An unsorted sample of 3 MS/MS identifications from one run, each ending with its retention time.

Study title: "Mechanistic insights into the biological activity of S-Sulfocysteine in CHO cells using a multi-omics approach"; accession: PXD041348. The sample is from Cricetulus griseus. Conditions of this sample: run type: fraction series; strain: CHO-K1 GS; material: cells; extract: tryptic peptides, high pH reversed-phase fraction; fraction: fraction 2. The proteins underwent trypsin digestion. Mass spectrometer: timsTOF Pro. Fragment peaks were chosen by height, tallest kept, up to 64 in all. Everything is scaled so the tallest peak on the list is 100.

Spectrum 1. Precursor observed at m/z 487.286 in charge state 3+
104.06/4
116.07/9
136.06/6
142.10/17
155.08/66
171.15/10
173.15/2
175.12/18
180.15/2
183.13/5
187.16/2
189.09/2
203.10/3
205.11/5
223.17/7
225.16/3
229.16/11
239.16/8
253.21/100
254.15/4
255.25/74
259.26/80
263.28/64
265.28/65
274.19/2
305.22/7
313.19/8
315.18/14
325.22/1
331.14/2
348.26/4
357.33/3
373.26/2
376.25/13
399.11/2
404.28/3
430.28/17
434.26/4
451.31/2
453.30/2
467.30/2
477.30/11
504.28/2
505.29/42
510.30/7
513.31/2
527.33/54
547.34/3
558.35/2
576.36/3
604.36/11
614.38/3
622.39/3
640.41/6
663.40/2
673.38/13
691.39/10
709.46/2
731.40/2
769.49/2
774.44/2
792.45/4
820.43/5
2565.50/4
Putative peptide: (tmtpro)-AEVSELPGVVR [high]
Assignments: 175.12 is y1, 254.15 is int. PGV, 274.19 is y2, 348.26 is a1, 373.26 is y3, 376.25 is b1, 430.28 is y4, 477.30 is a2, 505.29 is b2, 510.30 is y5-NH3, 527.33 is y5, 576.36 is a3, 604.36 is b3, 640.41 is y6, 663.40 is a4, 673.38 is b4-H2O, 691.39 is b4, 792.45 is a5, 820.43 is b5
Elution time: 96.2 minutes

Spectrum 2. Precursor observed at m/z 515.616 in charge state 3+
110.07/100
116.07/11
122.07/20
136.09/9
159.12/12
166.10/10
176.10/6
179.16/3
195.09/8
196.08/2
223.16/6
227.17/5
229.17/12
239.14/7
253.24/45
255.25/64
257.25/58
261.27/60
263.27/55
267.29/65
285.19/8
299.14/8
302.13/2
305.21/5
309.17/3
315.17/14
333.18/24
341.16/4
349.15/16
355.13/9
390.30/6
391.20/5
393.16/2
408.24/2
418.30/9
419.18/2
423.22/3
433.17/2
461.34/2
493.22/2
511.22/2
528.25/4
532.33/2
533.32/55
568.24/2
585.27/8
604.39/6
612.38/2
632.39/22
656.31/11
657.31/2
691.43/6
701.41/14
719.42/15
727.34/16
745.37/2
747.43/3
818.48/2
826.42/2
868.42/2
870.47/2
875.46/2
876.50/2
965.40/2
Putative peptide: (tmtpro)-IDVSVAAGHTDR [high]
Assignments: 110.07 is imm(H), 305.21 is tag ion, 390.30 is a1, 391.20 is y3, 418.30 is b1, 511.22 is y4-NH3, 528.25 is y4, 533.32 is b2, 568.24 is y5-NH3, 585.27 is y5, 604.39 is a3, 632.39 is b3, 656.31 is y6, 691.43 is a4, 701.41 is b4-H2O, 719.42 is b4, 727.34 is y7, 818.48 is b5, 826.42 is y8
Elution time: 70.3 minutes

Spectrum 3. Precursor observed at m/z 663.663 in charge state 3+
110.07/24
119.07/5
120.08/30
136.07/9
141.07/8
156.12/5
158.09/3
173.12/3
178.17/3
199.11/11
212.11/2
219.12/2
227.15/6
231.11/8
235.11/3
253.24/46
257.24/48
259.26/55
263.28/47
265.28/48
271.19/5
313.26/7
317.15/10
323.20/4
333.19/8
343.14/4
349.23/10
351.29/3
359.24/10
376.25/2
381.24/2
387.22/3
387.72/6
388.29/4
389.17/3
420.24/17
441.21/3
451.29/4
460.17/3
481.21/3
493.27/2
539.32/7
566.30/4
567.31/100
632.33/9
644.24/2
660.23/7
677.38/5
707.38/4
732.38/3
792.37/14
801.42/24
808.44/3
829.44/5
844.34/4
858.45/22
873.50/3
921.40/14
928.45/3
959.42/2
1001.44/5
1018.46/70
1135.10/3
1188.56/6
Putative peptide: (tmtpro)-DFPHGIPEC(cam)GTDALR [high]
Assignments: 110.07 is imm(H), 120.08 is imm(F), 158.09 is y1-NH3, 359.24 is y3, 420.24 is b1, 539.32 is a2, 567.31 is b2, 632.33 is y6, 660.23 is int. PEC(cam)GTD, 792.37 is y7, 801.42 is b4, 858.45 is b5, 921.40 is y8, 1001.44 is y9-NH3, 1018.46 is y9, 1188.56 is y11
Elution time: 94.5 minutes